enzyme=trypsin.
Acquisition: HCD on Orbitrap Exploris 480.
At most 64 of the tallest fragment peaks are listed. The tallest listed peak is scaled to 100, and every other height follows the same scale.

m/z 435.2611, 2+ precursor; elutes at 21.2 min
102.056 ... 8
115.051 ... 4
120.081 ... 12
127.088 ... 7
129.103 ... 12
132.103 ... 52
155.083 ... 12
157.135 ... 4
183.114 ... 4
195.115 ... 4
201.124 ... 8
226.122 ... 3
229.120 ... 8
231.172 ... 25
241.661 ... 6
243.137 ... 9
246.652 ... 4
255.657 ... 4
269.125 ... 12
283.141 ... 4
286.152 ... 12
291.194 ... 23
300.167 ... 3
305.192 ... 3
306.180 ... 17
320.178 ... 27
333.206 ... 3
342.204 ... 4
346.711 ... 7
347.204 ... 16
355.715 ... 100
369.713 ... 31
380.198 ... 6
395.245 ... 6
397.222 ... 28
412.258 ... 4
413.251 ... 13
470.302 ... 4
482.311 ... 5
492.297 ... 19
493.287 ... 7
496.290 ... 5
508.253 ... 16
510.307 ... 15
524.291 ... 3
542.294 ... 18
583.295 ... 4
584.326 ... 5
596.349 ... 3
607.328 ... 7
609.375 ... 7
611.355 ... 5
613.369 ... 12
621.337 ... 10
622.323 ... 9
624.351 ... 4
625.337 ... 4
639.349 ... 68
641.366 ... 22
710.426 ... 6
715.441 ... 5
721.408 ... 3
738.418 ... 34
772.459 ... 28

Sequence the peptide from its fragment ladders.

Precursor at m/z 435.2611 and 2+, hence neutral mass 868.508 Da.

The y series goes from the C-terminus, and its starting value is water plus a proton (19.018):
y1 132.103: +113.085 = L/I
y2 231.172: +99.069 = V
y? 715.441: +484.269 = a gap, not read here
y? 772.459: +57.018 = G
MH+ exceeds the last y ion by 97.06, corresponding to P

b ions, from the N-terminus, starting at a proton (1.007):
b2 155.083: +154.076 = perhaps G + P (order unknown)
b3 269.125: +114.042 = N
b4 397.222: +128.097 = K
b5 510.307: +113.085 = L/I
b6 639.349: +129.042 = E
b7 738.418: +99.069 = V
Remaining mass between the last b ion and MH+ - H2O: 113.09 = L/I

The match is the peptide PGNKLEVL. Its calculated mass is 868.502 Da. Note that the steps do not separate L from I.

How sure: 99%
Peak identities: {"immonium E": 102.056, "a2": 127.088, "y1": 132.103, "b2": 155.083, "internal EV-28": 201.124, "internal EV": 229.120, "y2": 231.172, "internal LE": 243.137, "b5-18^2": 246.652, "b5^2": 255.657, "b3": 269.125, "internal GNK": 300.167, "b6^2": 320.178, "y3-18": 342.204, "b7^2": 369.713, "b4-17": 380.198, "b4": 397.222, "internal GNKL": 413.251, "internal KLEV": 470.302, "a5": 482.311, "b5-18": 492.297, "b5": 510.307, "a6": 611.355, "b6-18": 621.337, "b6-17": 622.323, "b6": 639.349, "a7": 710.426, "y6": 715.441, "b7": 738.418, "y7": 772.459}